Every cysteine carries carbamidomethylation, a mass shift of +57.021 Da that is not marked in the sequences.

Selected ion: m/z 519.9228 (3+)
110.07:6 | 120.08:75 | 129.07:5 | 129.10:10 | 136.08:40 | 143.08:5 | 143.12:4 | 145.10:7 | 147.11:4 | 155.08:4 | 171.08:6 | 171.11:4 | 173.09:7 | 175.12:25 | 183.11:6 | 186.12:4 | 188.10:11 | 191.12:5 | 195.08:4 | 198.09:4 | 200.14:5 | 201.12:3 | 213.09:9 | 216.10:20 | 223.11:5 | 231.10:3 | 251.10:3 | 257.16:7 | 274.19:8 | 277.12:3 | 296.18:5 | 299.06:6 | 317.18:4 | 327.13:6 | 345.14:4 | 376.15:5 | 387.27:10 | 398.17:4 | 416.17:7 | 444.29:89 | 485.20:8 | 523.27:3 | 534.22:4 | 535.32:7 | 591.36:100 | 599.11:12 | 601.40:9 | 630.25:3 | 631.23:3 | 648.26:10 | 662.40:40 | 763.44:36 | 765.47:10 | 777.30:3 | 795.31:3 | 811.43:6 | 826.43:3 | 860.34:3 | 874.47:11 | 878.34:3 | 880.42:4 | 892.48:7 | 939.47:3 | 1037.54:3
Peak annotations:
175.12: y1
274.19: y2
387.27: y3
444.29: y4
591.36: y5
296.18: y5++
662.40: y6
763.44: y7
216.10: b2
345.14: b3
416.17: b4
795.31: b7
257.16: y2-NH3
874.47: y8-H2O
1037.54: y9-H2O
198.09: b2-H2O
327.13: b3-H2O
398.17: b4-H2O
485.20: b5-H2O
648.26: b6-H2O
777.30: b7-H2O
878.34: b8-H2O
188.10: a2
143.12: internal GI-CO
145.10: internal TA-CO
155.08: internal TA-H2O
171.11: internal GI
173.09: internal TA
213.09: internal TE-H2O
223.11: internal SY-CO
231.10: internal TE
251.10: internal SY
120.08: immonium F
136.08: immonium Y
Proposed peptide: NTEASYETAFGIVR 99%
Chemical formula: C68H104N18O24
Calculated mass: 1556.7471 Da
Intensity explained: 79%
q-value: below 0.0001
Measured neutral mass: 1556.747 Da

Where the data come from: Organism: Sordaria macrospora. Digested with trypsin.